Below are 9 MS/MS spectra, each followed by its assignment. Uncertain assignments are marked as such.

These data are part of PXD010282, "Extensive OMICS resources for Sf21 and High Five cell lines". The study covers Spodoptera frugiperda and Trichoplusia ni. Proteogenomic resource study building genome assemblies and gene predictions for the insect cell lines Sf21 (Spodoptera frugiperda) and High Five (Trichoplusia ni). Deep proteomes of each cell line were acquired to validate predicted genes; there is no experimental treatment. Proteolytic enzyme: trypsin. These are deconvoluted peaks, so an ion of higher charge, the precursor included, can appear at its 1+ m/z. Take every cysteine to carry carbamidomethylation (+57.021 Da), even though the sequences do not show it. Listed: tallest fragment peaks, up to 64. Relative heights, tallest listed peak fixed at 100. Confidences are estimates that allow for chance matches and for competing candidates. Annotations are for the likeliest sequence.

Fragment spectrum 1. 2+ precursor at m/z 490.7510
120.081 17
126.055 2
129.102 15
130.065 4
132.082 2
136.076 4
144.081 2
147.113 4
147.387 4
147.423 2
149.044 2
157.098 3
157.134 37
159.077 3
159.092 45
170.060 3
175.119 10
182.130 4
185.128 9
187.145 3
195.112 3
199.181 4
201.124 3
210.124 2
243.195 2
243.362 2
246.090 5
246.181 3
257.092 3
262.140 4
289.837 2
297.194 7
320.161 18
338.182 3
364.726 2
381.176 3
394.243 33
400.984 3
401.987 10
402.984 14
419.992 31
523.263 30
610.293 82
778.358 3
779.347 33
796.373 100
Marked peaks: {"175.119": "y1", "338.182": "y2", "523.263": "y4", "610.293": "y5", "796.373": "y6", "185.128": "b2", "778.358": "y6-H2O", "779.347": "y6-NH3", "157.134": "a2", "136.076": "immonium Y", "159.092": "immonium W"}
Interpretation: ALWSGQYR
Assignment confidence: fairly high
Next best: none
Theoretical neutral mass: 979.4876 Da | Precursor mass error: -0.1 ppm

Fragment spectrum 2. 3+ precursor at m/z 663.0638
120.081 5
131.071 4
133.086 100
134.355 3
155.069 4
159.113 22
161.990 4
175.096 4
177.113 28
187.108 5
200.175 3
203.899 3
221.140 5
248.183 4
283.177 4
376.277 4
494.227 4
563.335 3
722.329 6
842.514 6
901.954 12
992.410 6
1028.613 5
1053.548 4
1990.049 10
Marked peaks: nothing assigned
Interpretation: unassigned

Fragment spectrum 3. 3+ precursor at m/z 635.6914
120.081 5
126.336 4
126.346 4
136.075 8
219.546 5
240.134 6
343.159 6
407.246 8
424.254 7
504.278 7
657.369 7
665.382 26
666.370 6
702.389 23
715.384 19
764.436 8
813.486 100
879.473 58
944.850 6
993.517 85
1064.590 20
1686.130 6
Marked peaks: nothing assigned
Interpretation: no confident match

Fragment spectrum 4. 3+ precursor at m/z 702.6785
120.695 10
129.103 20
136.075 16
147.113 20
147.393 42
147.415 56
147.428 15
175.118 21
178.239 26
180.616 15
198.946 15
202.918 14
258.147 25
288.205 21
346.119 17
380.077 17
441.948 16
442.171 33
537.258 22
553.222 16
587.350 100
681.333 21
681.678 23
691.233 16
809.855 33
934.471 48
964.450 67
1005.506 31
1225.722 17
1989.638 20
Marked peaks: nothing assigned
Interpretation: no peptide assigned

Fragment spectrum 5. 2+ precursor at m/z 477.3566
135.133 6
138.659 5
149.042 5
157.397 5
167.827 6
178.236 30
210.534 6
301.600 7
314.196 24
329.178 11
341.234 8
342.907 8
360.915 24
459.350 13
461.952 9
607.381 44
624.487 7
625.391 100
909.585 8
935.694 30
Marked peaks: nothing assigned
Interpretation: not identified

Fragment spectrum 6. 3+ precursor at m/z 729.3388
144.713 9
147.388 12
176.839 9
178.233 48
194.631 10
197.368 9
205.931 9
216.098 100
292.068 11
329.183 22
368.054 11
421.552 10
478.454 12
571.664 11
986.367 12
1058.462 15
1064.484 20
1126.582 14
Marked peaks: {"1064.484": "y9", "216.098": "b2"}
Interpretation: NTPSPESAPSPGIDNSVTCQK
Assignment confidence: low
Next best: none

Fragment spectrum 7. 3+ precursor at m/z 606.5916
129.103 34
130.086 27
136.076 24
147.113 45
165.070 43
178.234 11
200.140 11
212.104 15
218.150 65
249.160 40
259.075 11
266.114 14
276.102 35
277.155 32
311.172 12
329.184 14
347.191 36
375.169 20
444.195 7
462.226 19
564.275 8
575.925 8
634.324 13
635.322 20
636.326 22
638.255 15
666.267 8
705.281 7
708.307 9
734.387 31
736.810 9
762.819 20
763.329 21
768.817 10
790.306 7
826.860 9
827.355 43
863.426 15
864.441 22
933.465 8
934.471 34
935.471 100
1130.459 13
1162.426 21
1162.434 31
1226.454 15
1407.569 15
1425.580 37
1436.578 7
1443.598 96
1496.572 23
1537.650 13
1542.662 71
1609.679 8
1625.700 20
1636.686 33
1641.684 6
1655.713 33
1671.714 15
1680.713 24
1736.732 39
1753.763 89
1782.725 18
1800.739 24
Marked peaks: nothing assigned
Interpretation: no reliable match

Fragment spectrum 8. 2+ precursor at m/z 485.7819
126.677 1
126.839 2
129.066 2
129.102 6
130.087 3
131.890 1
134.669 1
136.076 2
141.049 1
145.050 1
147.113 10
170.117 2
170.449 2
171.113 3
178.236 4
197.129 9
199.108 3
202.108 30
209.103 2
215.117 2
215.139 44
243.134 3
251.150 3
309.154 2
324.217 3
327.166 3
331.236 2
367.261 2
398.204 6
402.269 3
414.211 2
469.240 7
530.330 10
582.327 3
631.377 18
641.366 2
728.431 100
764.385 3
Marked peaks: {"147.113": "y1", "331.236": "y3", "402.269": "y4", "530.330": "y5", "631.377": "y6", "728.431": "y7", "243.134": "b2", "129.102": "y1-H2O", "130.087": "y1-NH3", "215.139": "a2", "171.113": "int. PT-CO", "199.108": "int. PT", "309.154": "int. PTQ-H2O", "327.166": "int. PTQ", "398.204": "int. PTQA", "469.240": "int. PTQAA", "582.327": "int. PTQAAL"}
Interpretation: EIPTQAALK
Assignment confidence: high
Next best: none
Theoretical neutral mass: 969.5495 Da | Precursor mass error: -0.3 ppm | Organism: Trichoplusia ni

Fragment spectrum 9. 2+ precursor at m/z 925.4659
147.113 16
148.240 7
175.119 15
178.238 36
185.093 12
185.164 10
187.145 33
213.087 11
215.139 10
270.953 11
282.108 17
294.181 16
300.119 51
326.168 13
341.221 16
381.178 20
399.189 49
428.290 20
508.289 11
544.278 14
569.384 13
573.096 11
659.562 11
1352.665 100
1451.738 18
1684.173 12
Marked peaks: nothing assigned
Interpretation: unassigned